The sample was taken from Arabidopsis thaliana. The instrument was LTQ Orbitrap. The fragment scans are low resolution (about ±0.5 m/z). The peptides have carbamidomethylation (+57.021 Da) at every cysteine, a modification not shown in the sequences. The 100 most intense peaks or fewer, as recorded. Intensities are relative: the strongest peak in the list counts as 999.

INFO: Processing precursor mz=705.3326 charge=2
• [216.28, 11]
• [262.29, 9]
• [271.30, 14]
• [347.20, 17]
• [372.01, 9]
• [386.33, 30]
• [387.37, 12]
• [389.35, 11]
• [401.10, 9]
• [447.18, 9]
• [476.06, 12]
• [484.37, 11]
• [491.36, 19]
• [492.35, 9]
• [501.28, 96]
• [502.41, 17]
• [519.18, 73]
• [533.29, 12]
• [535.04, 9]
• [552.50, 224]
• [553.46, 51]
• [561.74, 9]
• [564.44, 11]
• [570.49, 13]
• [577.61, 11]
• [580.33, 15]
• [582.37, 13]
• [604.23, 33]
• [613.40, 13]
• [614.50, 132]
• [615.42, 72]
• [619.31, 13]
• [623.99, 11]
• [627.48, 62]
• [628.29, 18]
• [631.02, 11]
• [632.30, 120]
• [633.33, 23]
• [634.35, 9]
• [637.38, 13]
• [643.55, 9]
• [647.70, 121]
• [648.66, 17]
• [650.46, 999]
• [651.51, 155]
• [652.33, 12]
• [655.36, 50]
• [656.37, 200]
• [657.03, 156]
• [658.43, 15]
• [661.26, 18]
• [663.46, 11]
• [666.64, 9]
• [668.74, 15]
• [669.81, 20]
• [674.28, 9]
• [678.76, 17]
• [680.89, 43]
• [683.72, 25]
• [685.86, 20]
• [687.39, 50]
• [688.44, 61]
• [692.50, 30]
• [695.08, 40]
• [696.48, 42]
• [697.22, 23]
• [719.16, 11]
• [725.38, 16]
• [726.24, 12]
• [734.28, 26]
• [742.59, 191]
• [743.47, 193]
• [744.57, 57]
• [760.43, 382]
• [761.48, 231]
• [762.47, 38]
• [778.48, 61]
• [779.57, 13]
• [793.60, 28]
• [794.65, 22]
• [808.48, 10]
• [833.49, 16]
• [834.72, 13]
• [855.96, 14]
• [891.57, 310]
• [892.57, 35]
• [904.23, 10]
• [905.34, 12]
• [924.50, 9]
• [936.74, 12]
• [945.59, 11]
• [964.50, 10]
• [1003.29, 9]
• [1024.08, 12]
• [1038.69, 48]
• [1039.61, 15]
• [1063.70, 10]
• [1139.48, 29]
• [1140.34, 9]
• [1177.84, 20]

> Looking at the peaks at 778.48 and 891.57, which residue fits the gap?
Between the peaks lies a gap of 113.09, matching leucine or isoleucine (L/I), for which the residue mass is 113.08.

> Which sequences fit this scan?
GVNTFLQPS[Phospho]PNR
Posterior probability: 99%

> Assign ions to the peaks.
y3 386.33 | b5-H2O 501.28 | y5-H3PO4 552.50 | b6-H2O 614.50 | y10^2 627.48 | b6 or y5-H2O 632.30 | y5 650.46 | y5+i 651.51 | p-H3PO4^2 656.37 | p-H2O^2 696.48 | b7-H2O 742.59 | b7-NH3 743.47 | b7-NH3+i 744.57 | b7 760.43 | b7+i 761.48 | y6 778.48 | y6+i 779.57 | y7-H3PO4 793.60 | y7 891.57 | y7+i 892.57 | y8 1038.69 | y8+i 1039.61 | y9 1139.48 | y9+i 1140.34

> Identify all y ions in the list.
y3, y5, y6, y7, y8, y9 and y10.

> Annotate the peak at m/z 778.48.
The ion y6 accounts for m/z 778.48: the last 6 residues (QPSPNR), charge 1+.

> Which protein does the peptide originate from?
Protein-tyrosine-phosphatase MKP1 (MKP1, Q9C5S1), residues 564 to 575.